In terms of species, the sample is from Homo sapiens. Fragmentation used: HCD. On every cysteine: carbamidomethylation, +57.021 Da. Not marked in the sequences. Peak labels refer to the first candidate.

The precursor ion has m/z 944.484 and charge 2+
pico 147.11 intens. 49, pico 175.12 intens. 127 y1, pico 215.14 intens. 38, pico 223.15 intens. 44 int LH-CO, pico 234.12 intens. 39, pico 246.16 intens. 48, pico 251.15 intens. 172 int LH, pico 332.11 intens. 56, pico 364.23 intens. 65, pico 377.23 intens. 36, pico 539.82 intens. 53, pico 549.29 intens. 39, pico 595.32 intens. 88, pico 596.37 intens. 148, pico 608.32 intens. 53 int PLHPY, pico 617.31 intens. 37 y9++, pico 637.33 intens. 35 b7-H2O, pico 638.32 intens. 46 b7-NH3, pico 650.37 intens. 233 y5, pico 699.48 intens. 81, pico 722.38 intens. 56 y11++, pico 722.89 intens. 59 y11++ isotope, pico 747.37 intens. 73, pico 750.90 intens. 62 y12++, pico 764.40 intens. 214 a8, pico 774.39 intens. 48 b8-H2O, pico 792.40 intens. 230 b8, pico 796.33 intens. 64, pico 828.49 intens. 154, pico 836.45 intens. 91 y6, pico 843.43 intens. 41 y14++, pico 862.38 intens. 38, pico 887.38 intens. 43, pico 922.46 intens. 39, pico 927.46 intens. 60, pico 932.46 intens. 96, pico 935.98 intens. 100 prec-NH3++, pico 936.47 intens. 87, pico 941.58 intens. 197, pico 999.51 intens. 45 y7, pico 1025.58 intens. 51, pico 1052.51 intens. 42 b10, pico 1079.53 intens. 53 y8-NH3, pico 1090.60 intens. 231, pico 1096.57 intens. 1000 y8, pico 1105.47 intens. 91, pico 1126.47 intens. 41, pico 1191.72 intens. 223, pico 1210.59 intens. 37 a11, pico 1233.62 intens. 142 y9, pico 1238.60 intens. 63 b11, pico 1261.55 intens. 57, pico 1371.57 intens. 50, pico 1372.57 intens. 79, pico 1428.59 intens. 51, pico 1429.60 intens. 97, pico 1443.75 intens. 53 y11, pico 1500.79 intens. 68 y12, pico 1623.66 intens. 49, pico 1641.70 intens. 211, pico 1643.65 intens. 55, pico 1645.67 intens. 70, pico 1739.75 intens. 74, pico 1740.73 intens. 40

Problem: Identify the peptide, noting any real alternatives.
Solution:
1. TTNAGPLHPYWPQHLR: very high, 99%

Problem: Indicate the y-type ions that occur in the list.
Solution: y1, y5, y6, y7, y8, y9, y11, y12 and y14.

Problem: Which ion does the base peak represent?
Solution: It is y8 at m/z 1096.57: the last 8 residues (PYWPQHLR), charge 1+.

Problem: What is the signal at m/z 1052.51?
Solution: m/z 1052.51 is b10: the first 10 residues (TTNAGPLHPY), charge 1+.

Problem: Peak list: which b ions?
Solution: b8, b10 and b11.